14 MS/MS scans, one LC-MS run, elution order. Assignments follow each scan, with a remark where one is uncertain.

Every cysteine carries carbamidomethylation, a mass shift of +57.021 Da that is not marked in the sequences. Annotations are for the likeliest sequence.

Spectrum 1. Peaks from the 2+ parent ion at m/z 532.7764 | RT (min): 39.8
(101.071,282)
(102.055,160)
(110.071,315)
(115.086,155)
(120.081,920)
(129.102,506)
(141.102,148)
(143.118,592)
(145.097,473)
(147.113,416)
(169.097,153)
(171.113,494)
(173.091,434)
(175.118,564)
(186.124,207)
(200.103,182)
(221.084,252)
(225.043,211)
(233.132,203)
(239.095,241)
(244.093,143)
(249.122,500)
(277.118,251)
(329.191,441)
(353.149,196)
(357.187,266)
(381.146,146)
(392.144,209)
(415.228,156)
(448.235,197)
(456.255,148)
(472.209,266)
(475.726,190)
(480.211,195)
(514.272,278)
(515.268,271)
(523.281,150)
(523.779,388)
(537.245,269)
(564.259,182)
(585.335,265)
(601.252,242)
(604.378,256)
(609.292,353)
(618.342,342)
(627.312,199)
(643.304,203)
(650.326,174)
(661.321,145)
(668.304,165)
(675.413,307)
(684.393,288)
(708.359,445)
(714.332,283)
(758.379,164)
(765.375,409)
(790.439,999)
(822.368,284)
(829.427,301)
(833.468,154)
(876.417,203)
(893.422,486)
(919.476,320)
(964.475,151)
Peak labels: 147.113 = y1 +K; 448.235 = y4 +ATE; 618.342 = y6 +GL; 765.375 = y7 +M(+15.99); 893.422 = y8 +Q; 964.475 = y9 +A; 171.113 = b2 +VA; 129.102 = y1-H2O; 876.417 = y8-NH3; 143.118 = a2; 523.281 = prec-H2O++; 101.071 = Imm-Q; 102.055 = Imm-E; 523.779 = prec-H2O++ iso1
Peptide call: VAQM(+15.99)GLATEK with an M+1 precursor (99%)
Modified residues: oxidation on M4

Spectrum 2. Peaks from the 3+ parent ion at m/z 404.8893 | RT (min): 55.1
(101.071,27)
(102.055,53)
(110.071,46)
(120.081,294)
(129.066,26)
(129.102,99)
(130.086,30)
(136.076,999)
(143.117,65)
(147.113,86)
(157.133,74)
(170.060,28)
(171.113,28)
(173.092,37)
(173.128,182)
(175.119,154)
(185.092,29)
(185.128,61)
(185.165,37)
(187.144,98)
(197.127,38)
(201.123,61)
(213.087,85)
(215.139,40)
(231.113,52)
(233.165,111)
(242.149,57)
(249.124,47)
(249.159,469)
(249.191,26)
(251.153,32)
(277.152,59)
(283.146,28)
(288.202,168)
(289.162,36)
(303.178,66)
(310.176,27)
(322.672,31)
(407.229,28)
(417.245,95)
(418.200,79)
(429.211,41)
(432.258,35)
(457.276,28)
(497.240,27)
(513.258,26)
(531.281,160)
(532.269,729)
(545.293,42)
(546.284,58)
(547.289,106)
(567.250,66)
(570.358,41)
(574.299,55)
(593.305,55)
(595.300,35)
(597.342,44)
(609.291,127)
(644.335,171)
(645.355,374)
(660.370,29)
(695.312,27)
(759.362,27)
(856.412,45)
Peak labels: 175.119 = y1 +R; 432.258 = y3 +EK; 547.289 = y4 +D; 644.335 = y5 +P; 322.672 = y5++; 759.362 = y6 +D; 856.412 = y7 +P; 185.128 = b2 +IA; 242.149 = b3 +G; 157.133 = a2; 102.055 = Imm-E
Peptide call: IAGLPDPDEKR with an M+2 precursor (90%)
Modified residues: none

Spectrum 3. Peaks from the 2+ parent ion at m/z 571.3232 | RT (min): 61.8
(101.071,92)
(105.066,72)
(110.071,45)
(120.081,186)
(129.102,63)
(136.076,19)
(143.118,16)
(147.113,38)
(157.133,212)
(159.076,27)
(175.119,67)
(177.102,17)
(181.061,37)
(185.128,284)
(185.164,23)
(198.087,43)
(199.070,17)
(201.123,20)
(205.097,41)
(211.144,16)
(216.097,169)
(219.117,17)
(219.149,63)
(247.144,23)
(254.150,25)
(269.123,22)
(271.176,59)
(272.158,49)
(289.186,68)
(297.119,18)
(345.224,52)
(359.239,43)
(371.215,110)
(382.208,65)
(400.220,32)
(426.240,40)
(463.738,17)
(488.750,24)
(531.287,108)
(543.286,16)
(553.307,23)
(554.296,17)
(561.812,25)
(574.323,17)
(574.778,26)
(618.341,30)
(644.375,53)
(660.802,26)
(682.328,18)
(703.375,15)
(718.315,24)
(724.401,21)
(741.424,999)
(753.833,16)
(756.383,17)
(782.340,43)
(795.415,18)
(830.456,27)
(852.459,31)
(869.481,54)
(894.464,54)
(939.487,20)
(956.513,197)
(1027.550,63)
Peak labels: 175.119 = y1 +R; 345.224 = y3 +GL; 531.287 = y5 +GE; 644.375 = y6 +L; 741.424 = y7 +P; 371.215 = y7++; 869.481 = y8 +Q; 956.513 = y9 +S; 1027.550 = y10 +A; 185.128 = b2 +LA; 272.158 = b3 +S; 400.220 = b4 +Q; 271.176 = y2-NH3; 724.401 = y7-NH3; 852.459 = y8-NH3; 426.240 = y8-H2O++; 939.487 = y9-NH3; 254.150 = b3-H2O; 382.208 = b4-H2O; 157.133 = a2; 561.812 = prec-H2O++; 159.076 = int(AS); 198.087 = int(SQ-H2O); 211.144 = int(PL); 216.097 = int(SQ); 101.071 = Imm-Q
Peptide call: LASQPLGEGLR with an M+1 precursor (99%)
Modified residues: none

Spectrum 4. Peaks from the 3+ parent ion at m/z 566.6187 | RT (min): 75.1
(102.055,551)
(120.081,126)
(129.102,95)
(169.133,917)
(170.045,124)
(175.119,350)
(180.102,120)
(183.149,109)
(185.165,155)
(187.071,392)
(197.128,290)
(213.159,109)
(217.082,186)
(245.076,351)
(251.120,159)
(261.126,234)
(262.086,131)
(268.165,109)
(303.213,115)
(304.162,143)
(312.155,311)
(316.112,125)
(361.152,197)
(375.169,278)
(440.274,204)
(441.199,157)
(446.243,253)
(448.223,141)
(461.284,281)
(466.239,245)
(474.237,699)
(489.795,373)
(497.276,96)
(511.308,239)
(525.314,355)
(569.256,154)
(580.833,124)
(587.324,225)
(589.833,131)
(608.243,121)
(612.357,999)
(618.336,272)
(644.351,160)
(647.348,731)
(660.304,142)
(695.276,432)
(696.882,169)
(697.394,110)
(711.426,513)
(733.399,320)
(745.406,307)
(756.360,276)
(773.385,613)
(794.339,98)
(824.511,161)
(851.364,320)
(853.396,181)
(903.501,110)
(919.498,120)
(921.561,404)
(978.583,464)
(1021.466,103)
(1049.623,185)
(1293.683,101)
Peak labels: 175.119 = y1 +R; 608.243 = y5; 695.276 = y6 +S; 794.339 = y7 +V; 851.364 = y8 +G; 1021.466 = y10 +GL; 466.239 = b5; 733.399 = b8 +PIG; 903.501 = b10 +LG
Peptide call: HGASLPIGLGVSCSADR with an M+1 precursor (90%)
Modified residues: only the fixed ones

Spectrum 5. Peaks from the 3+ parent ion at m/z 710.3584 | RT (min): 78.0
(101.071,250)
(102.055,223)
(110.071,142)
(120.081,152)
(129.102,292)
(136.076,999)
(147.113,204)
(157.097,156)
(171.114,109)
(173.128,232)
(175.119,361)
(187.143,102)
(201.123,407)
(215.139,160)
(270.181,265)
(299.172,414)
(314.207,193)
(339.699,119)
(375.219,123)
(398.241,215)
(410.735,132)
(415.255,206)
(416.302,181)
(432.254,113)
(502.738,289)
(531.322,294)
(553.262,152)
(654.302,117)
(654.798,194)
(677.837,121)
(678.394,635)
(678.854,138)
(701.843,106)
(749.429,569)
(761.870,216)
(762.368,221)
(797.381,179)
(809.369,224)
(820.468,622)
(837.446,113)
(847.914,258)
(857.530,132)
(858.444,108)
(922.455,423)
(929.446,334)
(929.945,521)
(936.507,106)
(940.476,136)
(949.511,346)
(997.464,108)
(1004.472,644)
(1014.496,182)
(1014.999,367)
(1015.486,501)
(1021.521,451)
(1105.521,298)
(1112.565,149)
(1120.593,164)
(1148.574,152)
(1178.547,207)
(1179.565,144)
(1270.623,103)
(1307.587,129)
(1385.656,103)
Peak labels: 175.119 = y1 +R; 416.302 = y3 +LK; 531.322 = y4 +D; 678.394 = y5 +F; 339.699 = y5++; 749.429 = y6 +A; 375.219 = y6++; 820.468 = y7 +A; 410.735 = y7++; 949.511 = y8 +E; 1112.565 = y9 +Y; 1270.623 = y11 +SA; 1385.656 = y12 +D; 761.870 = y13++ +H; 797.381 = y14++ +A; 847.914 = y15++ +T; 929.446 = y16++ +Y; 1014.496 = y18++ +GI; 157.097 = b2 +VG; 270.181 = b3 +I; 1015.486 = b10; 1178.547 = b11 +Y; 1307.587 = b12 +E; 654.302 = b12++; 997.464 = b10-H2O; 129.102 = a2; 171.114 = int(GI); 102.055 = Imm-E; 110.071 = Imm-H; 120.081 = Imm-F; 136.076 = Imm-Y; 654.798 = b12++ iso1; 762.368 = y13++ iso1; 929.945 = y16++ iso1; 1014.999 = y18++ iso1
Peptide call: VGIYTAHDSAYEAAFDLKR with an M+2 precursor (99%)
Modified residues: none

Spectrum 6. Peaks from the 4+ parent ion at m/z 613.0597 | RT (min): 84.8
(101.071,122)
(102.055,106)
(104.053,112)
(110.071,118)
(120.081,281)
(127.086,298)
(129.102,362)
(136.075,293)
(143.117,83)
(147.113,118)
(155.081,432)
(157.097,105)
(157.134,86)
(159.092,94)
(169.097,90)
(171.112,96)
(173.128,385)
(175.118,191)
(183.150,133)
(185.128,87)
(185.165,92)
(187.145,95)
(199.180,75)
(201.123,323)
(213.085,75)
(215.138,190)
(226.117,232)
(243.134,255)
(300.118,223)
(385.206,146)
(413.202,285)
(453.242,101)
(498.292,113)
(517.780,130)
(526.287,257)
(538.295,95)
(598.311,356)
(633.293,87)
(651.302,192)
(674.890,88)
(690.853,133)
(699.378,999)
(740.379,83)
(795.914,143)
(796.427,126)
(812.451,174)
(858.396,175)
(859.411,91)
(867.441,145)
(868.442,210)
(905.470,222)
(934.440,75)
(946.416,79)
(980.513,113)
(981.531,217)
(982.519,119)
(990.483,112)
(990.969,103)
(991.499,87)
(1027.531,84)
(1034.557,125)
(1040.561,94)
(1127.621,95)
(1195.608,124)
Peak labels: 175.118 = y1 +R; 1027.531 = y8; 1195.608 = y10 +PA; 598.311 = y10++; 690.853 = y12++ +NA; 795.914 = y14++ +PL; 155.081 = b2 +GP; 226.117 = b3 +A; 858.396 = b8; 127.086 = a2; 102.055 = Imm-E; 120.081 = Imm-F; 136.075 = Imm-Y
Peptide call: GPAPDKYEPLNAPADADKIFYR with an M+1 precursor (90%)
Modified residues: none

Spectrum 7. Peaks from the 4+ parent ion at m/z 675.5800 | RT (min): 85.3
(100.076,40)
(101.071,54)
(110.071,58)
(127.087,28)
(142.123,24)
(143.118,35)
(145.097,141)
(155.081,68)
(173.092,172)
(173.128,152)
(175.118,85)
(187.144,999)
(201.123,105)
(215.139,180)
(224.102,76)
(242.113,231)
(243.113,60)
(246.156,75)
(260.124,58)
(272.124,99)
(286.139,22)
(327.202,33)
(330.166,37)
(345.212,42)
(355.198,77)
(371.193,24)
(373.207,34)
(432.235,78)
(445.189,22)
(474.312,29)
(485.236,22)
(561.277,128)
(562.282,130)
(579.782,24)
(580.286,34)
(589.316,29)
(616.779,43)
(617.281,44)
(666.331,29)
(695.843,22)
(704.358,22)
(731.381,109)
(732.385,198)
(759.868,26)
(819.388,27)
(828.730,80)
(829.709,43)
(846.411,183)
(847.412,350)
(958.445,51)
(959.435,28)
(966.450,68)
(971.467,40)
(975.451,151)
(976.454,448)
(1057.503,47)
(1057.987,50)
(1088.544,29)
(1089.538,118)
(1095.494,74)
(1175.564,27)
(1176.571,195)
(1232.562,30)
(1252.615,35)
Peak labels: 175.118 = y1 +R; 474.312 = y4 +SVL; 704.358 = y6 +DD; 819.388 = y7 +D; 966.450 = y8 +F; 1095.494 = y9 +E; 1232.562 = y10 +H; 616.779 = y10++; 971.467 = y17++; 1057.503 = y19++ +GD; 828.730 = y23+++; 215.139 = b2 +TI; 187.144 = a2; 272.124 = int(GDV); 286.139 = int(IGD); 371.193 = int(GDVV); 101.071 = Imm-Q; 110.071 = Imm-H; 617.281 = y10++ iso1
Peptide call: TIGDVVGDGPKAEQVHEFDDDSVLR with an M+1 precursor (90%)
Modified residues: none

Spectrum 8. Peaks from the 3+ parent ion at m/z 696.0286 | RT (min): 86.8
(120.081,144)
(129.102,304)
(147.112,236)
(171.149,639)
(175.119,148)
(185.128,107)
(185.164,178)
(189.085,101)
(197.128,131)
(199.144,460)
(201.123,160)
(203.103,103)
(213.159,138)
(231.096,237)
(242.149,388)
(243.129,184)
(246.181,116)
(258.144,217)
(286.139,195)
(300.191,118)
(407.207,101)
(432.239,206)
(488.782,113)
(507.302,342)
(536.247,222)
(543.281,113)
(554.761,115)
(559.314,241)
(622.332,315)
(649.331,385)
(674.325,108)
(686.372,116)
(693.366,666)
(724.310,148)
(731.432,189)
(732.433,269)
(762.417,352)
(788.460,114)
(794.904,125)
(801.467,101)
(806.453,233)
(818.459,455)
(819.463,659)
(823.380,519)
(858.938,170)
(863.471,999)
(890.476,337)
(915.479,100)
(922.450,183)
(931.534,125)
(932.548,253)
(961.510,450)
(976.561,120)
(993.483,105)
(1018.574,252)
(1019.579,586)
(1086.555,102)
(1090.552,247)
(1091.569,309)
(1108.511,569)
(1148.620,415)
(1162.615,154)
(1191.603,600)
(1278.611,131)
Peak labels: 147.112 = y1 +K; 507.302 = y4 +FGR; 622.332 = y5 +D; 693.366 = y6 +A; 806.453 = y7 +L; 863.471 = y8 +G; 432.239 = y8++; 976.561 = y9 +I; 488.782 = y9++; 1091.569 = y10 +D; 1162.615 = y11 +A; 762.417 = y14++ +YVV; 189.085 = b2 +ST; 724.310 = b6; 823.380 = b7 +V; 922.450 = b8 +V; 993.483 = b9 +A; 1108.511 = b10 +D; 554.761 = b10++; 1278.611 = b12 +IG; 129.102 = y1-H2O; 242.149 = int(GLA); 286.139 = int(VAD); 120.081 = Imm-F
Peptide call: STEKDYVVADIGLADFGRK with an M+2 precursor (99%)
Modified residues: none

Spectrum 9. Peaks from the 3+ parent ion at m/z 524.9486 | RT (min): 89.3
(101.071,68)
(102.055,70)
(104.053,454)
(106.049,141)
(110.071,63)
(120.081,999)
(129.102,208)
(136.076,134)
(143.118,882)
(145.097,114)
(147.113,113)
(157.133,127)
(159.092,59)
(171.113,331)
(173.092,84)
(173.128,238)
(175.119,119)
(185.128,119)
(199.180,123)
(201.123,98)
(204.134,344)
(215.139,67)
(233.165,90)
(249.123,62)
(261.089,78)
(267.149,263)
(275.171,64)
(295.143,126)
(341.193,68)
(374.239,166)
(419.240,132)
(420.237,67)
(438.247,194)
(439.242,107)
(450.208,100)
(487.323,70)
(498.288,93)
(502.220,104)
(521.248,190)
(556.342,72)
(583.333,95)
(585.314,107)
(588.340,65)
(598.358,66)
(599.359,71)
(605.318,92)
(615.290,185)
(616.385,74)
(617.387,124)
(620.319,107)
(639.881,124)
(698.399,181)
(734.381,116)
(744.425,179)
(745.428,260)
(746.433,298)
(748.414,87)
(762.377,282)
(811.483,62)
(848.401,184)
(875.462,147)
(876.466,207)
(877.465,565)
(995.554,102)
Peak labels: 175.119 = y1 +R; 450.208 = y4 +SGM; 521.248 = y5 +A; 620.319 = y6 +V; 173.092 = b2 +TA; 605.318 = b11++; 145.097 = a2; 104.053 = Imm-M; 120.081 = Imm-F; 136.076 = Imm-Y
Peptide call: TAFLKDYLVASGMR with an M+1 precursor (75%)

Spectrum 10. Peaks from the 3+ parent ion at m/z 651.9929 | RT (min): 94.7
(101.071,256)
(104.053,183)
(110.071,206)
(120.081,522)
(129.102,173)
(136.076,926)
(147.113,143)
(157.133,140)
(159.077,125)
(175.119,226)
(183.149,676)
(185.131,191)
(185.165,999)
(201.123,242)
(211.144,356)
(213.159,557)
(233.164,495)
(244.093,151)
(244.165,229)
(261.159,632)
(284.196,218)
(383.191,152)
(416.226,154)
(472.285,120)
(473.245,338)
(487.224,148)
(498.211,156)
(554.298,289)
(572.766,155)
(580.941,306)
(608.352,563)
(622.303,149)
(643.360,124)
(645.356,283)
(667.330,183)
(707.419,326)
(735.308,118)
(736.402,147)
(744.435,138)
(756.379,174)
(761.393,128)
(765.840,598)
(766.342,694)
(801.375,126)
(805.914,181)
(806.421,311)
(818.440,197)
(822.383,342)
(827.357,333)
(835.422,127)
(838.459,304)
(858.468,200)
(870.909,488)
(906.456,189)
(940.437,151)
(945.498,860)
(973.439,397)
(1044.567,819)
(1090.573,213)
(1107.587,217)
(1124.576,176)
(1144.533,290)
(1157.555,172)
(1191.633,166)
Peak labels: 175.119 = y1 +R; 416.226 = y4 +PGS; 473.245 = y5 +G; 667.330 = y7 +GH; 827.357 = y8 +C; 940.437 = y9 +I; 1144.533 = y11 +GF; 572.766 = y11++; 622.303 = y12++ +V; 765.840 = y15++ +GDD; 822.383 = y16++ +L; 870.909 = y17++ +P; 580.941 = y17+++; 213.159 = b2 +VL; 185.165 = a2; 383.191 = int(PLGD); 110.071 = Imm-H; 120.081 = Imm-F; 766.342 = y15++ iso1
Peptide call: VLPLGDDVGFICGHGPGSR with an M+1 precursor (99%)
Modified residues: only the fixed ones

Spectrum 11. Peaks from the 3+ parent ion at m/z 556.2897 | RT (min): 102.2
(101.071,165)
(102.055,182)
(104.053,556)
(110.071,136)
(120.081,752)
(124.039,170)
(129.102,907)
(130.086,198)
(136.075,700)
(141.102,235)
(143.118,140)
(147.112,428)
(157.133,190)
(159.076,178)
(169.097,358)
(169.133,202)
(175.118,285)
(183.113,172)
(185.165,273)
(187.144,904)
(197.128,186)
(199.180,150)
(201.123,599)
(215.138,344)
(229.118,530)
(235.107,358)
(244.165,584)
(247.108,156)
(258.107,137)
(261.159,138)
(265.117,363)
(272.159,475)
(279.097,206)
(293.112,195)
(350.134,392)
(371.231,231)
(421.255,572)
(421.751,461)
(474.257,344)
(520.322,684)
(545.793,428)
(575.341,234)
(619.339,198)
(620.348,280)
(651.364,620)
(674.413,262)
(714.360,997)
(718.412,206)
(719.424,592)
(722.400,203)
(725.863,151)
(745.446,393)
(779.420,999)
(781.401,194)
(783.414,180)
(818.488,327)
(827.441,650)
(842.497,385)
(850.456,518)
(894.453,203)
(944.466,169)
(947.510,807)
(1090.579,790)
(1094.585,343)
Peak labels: 175.118 = y1 +R; 421.255 = y3 +FV; 520.322 = y4 +V; 651.364 = y5 +M; 722.400 = y6 +A; 779.420 = y7 +G; 850.456 = y8 +A; 947.510 = y9 +P; 474.257 = y9++; 159.076 = b2 +TG; 272.159 = b3 +L; 371.231 = b4 +V; 244.165 = a3; 104.053 = Imm-M; 120.081 = Imm-F
Peptide call: TGLVSCTPAGAMVFVR with an M+1 precursor (99%)
Modified residues: only the fixed ones

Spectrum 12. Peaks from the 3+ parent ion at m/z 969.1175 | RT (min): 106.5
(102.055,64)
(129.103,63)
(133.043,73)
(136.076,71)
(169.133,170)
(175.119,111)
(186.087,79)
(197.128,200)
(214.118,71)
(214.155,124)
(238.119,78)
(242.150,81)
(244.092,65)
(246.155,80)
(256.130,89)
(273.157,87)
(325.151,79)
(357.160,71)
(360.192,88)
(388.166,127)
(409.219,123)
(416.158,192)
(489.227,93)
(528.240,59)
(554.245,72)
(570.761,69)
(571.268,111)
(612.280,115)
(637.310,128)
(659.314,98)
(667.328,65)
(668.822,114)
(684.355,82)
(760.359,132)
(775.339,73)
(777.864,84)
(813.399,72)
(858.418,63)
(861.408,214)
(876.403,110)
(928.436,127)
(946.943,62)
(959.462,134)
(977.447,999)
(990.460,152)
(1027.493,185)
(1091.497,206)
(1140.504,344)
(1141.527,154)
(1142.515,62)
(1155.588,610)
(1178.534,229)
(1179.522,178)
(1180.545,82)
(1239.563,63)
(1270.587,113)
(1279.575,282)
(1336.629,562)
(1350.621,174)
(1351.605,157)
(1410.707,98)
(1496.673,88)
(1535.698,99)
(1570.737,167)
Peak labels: 175.119 = y1 +R; 246.155 = y2 +A; 409.219 = y3 +Y; 659.314 = y5 +SY; 760.359 = y6 +T; 861.408 = y7 +T; 990.460 = y8 +E; 1091.497 = y9 +T; 1178.534 = y10 +S; 1279.575 = y11 +T; 1350.621 = y12 +A; 1535.698 = y14 +NA; 242.150 = b2 +QI; 571.268 = b5 +AEE; 684.355 = b6 +I; 813.399 = b7 +E; 928.436 = b8 +D; 1027.493 = b9 +V; 1141.527 = b11 +GG; 1270.587 = b12 +E; 554.245 = b5-NH3; 667.328 = b6-NH3; 214.155 = a2; 214.118 = int(VGG); 244.092 = int(GGE); 102.055 = Imm-E; 136.076 = Imm-Y
Peptide call: QIAEEIEDVGGEVNAATSTETTSYYAR with an M+1 precursor (99%)
Modified residues: none

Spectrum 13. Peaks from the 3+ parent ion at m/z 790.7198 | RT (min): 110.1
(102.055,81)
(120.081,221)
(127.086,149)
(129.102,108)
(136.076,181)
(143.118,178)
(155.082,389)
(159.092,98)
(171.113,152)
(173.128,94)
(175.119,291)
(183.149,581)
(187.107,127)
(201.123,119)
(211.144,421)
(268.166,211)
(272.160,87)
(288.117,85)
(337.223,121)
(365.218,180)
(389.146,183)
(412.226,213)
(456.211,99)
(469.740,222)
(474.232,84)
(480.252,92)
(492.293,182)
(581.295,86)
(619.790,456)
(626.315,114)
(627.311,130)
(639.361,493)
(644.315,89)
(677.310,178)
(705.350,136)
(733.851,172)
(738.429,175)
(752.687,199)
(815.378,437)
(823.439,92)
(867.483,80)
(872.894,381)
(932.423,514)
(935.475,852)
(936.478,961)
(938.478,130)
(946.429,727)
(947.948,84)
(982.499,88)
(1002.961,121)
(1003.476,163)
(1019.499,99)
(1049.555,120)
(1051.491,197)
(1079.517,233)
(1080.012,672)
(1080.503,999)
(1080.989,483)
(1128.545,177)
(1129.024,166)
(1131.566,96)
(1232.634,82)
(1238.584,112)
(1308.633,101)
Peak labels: 175.119 = y1 +R; 823.439 = y6; 412.226 = y6++; 938.478 = y7 +D; 469.740 = y7++; 1238.584 = y11; 619.790 = y11++; 677.310 = y12++ +D; 733.851 = y13++ +I; 815.378 = y14++ +Y; 872.894 = y15++ +D; 946.429 = y16++ +F; 1002.961 = y17++ +I; 1051.491 = y18++ +P; 1080.012 = y19++ +G; 1128.545 = y20++ +P; 752.687 = y20+++; 211.144 = b2 +LP; 268.166 = b3 +G; 365.218 = b4 +P; 1131.566 = b10; 183.149 = a2; 337.223 = a4; 127.086 = int(PG-CO); 155.082 = int(PG); 173.128 = int(VT-CO); 201.123 = int(VT); 627.311 = int(PGPIFD); 102.055 = Imm-E; 120.081 = Imm-F; 136.076 = Imm-Y
Peptide call: LPGPIFDYIDGGADDEVTYRR with an M+1 precursor (99%)
Modified residues: none

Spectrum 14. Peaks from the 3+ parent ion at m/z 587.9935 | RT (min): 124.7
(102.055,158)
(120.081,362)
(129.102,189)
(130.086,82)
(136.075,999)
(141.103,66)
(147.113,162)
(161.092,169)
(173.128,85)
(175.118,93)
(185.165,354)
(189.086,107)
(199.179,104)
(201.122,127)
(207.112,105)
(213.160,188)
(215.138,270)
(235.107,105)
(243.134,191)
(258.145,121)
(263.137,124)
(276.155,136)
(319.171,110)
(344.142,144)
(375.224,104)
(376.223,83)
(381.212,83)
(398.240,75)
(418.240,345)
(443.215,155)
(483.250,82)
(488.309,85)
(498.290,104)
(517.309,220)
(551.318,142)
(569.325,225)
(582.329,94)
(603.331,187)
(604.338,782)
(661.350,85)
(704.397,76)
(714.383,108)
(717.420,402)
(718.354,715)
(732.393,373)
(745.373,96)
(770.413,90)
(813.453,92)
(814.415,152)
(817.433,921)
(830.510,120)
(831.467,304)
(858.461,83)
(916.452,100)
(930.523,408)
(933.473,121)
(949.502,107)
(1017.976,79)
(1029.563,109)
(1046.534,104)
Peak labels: 147.113 = y1 +K; 276.155 = y2 +E; 375.224 = y3 +V; 488.309 = y4 +L; 603.331 = y5 +D; 718.354 = y6 +D; 817.433 = y7 +V; 930.523 = y8 +I; 1029.563 = y9 +V; 569.325 = b6; 732.393 = b7 +Y; 831.467 = b8 +V; 129.102 = y1-H2O; 130.086 = y1-NH3; 258.145 = y2-H2O; 551.318 = b6-H2O; 714.383 = b7-H2O; 813.453 = b8-H2O; 141.103 = a2; 704.397 = a7; 161.092 = int(ST-CO); 173.128 = int(LS-CO); 185.165 = int(VI-CO); 189.086 = int(ST); 201.122 = int(LS); 213.160 = int(VI); 263.137 = int(VY); 344.142 = int(DDL); 376.223 = int(YVI); 443.215 = int(IVDD); 498.290 = int(PLSTV); 102.055 = Imm-E; 136.075 = Imm-Y; 604.338 = y5 iso1
Peptide call: APLSTVYVIVDDLVEK with an M+1 precursor (99%)
Modified residues: none

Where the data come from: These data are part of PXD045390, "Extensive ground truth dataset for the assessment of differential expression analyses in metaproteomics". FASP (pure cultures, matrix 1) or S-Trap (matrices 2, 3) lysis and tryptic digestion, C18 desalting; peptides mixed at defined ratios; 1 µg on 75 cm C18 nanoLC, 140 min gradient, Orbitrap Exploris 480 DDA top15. The digestion used trypsin. Spectra were recorded on Orbitrap Exploris 480 using HCD fragmentation.